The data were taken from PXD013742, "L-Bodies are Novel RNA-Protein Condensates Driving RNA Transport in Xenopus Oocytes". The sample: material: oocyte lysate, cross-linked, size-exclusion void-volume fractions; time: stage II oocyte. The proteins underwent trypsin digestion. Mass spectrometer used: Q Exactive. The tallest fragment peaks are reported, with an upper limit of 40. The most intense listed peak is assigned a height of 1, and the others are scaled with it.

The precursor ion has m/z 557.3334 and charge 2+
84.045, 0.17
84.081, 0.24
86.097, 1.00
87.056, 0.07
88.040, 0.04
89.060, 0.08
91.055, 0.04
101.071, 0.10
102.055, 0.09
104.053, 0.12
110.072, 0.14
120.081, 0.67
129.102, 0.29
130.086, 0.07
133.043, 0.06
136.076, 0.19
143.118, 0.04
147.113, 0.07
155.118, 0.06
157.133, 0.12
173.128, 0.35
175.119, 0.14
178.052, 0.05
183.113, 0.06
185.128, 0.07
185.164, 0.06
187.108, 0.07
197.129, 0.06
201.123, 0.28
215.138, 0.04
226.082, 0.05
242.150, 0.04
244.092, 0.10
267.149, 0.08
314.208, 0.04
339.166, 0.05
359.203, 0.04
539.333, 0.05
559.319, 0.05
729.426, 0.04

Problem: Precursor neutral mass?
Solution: 1112.652 Da [(m/z − 1.00728) × 2].

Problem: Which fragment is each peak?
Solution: 175.119 -> y1, 359.203 -> y3, 559.319 -> y5, 729.426 -> y7, 201.123 -> b2, 314.208 -> b3, 183.113 -> b2-H2O, 173.128 -> a2, 242.150 -> LAG internal, 86.097 -> immonium L/I

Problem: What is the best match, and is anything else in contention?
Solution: SLLAGLSLPSR
Estimated probability: 99%